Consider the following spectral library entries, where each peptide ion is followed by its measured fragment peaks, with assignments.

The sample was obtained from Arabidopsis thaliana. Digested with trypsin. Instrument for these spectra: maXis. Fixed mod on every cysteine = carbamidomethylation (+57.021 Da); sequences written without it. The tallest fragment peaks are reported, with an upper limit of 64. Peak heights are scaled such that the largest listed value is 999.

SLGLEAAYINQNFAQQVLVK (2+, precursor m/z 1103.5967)
-----
(246.186, 102) <y2>
(359.183, 94)
(359.262, 576) <y3>
(414.274, 94)
(464.240, 88)
(482.261, 128) <b5-H2O>
(494.224, 210)
(500.267, 161) <b5>
(511.251, 174)
(520.215, 99)
(553.301, 235) <b6-H2O>
(571.306, 256) <b6>
(586.394, 281) <y5>
(624.332, 173) <b7-H2O>
(642.349, 505) <b7>
(714.449, 205) <y6>
(758.397, 135)
(776.405, 158)
(785.484, 234) <y7>
(786.345, 111)
(787.398, 344) <b8-H2O>
(805.410, 556) <b8>
(864.366, 91)
(889.914, 236)
(890.492, 122) <a9>
(900.477, 272) <b9-H2O>
(904.464, 87)
(914.435, 90)
(918.499, 647) <b9>
(924.966, 167)
(932.562, 196) <y8>
(947.485, 170)
(981.513, 93)
(1030.525, 241)
(1046.599, 389) <y9>
(1060.504, 127)
(1069.436, 88)
(1087.447, 122)
(1092.505, 152)
(1095.085, 618) <precursor-NH3++>
(1100.552, 92)
(1101.981, 125)
(1106.477, 195)
(1142.591, 103) <b11-H2O>
(1160.590, 281) <b11>
(1162.480, 91)
(1174.650, 170) <y10>
(1258.591, 130)
(1270.673, 149)
(1274.627, 155) <b12>
(1288.704, 999) <y11>
(1289.328, 96)
(1401.778, 202) <y12>
(1402.781, 303) <y12 isotope>
(1403.807, 161)
(1472.753, 115)
(1491.728, 89)
(1530.807, 102)
(1537.640, 769)
(1564.862, 445) <y13>
(1621.820, 99)
(1635.890, 252) <y14>
(1706.929, 178) <y15>
(1848.931, 202)
-----
Estimated probability: 0.99

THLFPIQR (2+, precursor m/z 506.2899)
-----
(211.118, 143) <a2>
(216.099, 155)
(217.131, 77)
(219.085, 101)
(221.105, 77) <b2-H2O>
(224.103, 113)
(228.134, 101)
(235.144, 123)
(239.114, 999) <b2>
(249.156, 151)
(251.152, 265)
(254.067, 85)
(259.143, 121)
(268.105, 154)
(268.140, 146)
(270.120, 99)
(271.176, 87)
(281.047, 164)
(286.148, 174) <y2-NH3>
(294.669, 80)
(298.142, 162)
(302.136, 172)
(302.170, 123)
(307.076, 90)
(315.160, 82)
(318.065, 148)
(334.195, 194)
(339.201, 286) <internal-PIQ>
(352.197, 184) <b3>
(356.223, 79)
(357.181, 188)
(358.208, 170)
(380.211, 149)
(384.216, 126)
(386.659, 93)
(402.247, 116)
(407.264, 98)
(416.197, 103)
(416.264, 115) <y3>
(417.224, 130)
(420.193, 122)
(437.247, 94)
(453.280, 111)
(454.229, 173)
(457.299, 89)
(458.145, 86)
(470.242, 115)
(496.288, 292) <y4-NH3>
(508.281, 82)
(513.316, 440) <y4>
(525.271, 93)
(530.274, 103)
(553.299, 114)
(554.238, 89)
(565.307, 111)
(585.369, 117)
(622.330, 321)
(626.309, 82)
(643.348, 130) <y5-NH3>
(660.384, 572) <y5>
(718.320, 111)
(762.341, 80)
(773.466, 887) <y6>
(808.401, 147)
-----
Estimated probability: 0.95

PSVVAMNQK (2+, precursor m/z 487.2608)
-----
(171.141, 134)
(235.085, 141)
(255.163, 123)
(256.127, 106)
(257.160, 150) <y2-H2O>
(258.144, 579) <y2-NH3>
(262.149, 71)
(263.116, 143)
(266.147, 125) <b3-H2O>
(270.180, 156) <internal-VVA>
(275.171, 152) <y2>
(283.079, 130)
(284.160, 285) <b3>
(286.174, 353) <internal-SVV>
(310.145, 71)
(317.126, 191) <internal-AMN>
(326.179, 120)
(327.163, 247)
(334.158, 210)
(336.163, 123)
(337.152, 138)
(339.202, 210)
(340.715, 27)
(344.188, 282)
(354.175, 170)
(355.161, 999)
(355.196, 230)
(357.124, 253)
(357.213, 311) <internal-SVVA>
(372.190, 360) <y3-NH3>
(383.228, 112) <b4>
(389.212, 657) <y3>
(416.193, 116) <internal-VAMN>
(425.267, 92)
(428.160, 87)
(432.242, 138)
(433.221, 255)
(438.156, 159)
(454.272, 233) <b5>
(467.252, 131)
(503.225, 217) <y4-NH3>
(509.300, 136)
(520.258, 234) <y4>
(557.229, 164)
(574.268, 278) <y5-NH3>
(591.291, 740) <y5>
(618.363, 106)
(673.327, 183) <y6-NH3>
(690.348, 125) <y6>
(747.403, 299)
(789.433, 349) <y7>
(860.487, 223)
(876.461, 169) <y8>
-----
Estimated probability: 0.99

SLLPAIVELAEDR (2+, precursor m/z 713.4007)
-----
(229.122, 142)
(230.075, 100)
(235.107, 139)
(241.082, 103)
(242.153, 103)
(249.118, 103)
(249.158, 153)
(263.139, 316)
(274.122, 157)
(277.154, 275)
(282.182, 178) <internal-LPA>
(298.216, 158)
(300.123, 115)
(302.112, 189)
(315.200, 146)
(317.218, 142)
(341.217, 204)
(348.191, 607)
(350.202, 139)
(357.176, 108)
(364.153, 146)
(370.208, 121)
(384.235, 404)
(431.227, 151)
(433.281, 129)
(447.269, 113)
(461.277, 168)
(464.284, 245) <b5-H2O>
(469.280, 106)
(473.174, 141)
(474.699, 157)
(482.302, 149) <b5>
(490.225, 156) <y4>
(502.297, 101)
(525.300, 154)
(530.303, 213)
(556.291, 146)
(556.802, 250) <y10++>
(564.267, 114)
(574.360, 132)
(596.307, 98)
(602.330, 118)
(612.270, 129)
(614.334, 124)
(634.271, 102)
(674.380, 119)
(702.381, 108)
(705.353, 168)
(732.350, 377) <y6>
(747.440, 999)
(822.374, 103)
(831.425, 665) <y7>
(846.518, 199)
(848.518, 98)
(928.525, 300)
(939.475, 103)
(944.508, 399) <y8>
(954.463, 152)
(959.594, 237)
(1015.544, 157) <y9>
(1021.465, 320)
(1029.439, 242)
(1112.596, 812) <y10>
(1144.725, 140)
-----
Estimated probability: 0.99